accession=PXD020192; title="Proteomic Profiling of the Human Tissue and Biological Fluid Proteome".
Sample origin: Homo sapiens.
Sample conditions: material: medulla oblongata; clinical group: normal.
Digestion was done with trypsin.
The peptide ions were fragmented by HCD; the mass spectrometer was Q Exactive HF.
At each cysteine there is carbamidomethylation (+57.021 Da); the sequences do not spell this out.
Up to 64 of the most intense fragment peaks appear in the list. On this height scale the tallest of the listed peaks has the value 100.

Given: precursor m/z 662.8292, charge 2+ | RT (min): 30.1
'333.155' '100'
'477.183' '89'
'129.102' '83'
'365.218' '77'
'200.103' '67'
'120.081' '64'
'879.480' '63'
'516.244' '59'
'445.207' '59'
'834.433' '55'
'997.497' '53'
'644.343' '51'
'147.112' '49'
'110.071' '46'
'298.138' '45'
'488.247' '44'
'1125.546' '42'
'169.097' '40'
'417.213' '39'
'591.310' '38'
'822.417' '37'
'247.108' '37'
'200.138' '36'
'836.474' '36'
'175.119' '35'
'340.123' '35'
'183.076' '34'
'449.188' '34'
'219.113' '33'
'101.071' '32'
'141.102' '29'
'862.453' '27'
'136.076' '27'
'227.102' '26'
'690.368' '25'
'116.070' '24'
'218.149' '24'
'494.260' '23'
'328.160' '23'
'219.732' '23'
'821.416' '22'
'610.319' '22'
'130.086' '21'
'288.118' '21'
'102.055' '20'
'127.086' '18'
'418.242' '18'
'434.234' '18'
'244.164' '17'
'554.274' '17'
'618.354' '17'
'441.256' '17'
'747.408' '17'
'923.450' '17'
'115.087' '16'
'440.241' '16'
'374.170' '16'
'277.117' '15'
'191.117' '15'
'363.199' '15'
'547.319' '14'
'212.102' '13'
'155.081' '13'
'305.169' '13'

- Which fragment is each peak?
  175.119 y1, 363.199 y3, 434.234 y4, 547.319 y5, 618.354 y6, 747.408 y7, 834.433 y8, 997.497 y9, 1125.546 y10, 200.103 b2, 328.160 b3, 417.213 y4-NH3, 554.274 y10-H2O 2+, 183.076 b2-NH3, 288.118 int. SEA, 101.071 immonium Q, 102.055 immonium E, 136.076 immonium Y

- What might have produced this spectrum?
  AQQYSEALASTR
Probability: 0.99
Could also be: none in contention

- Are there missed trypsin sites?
  No missed sites.

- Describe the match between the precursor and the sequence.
  Calculated m/z 662.8282 implies an error of +1.5 ppm.

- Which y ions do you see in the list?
  y1, y3, y4, y5, y6, y7, y8, y9 and y10.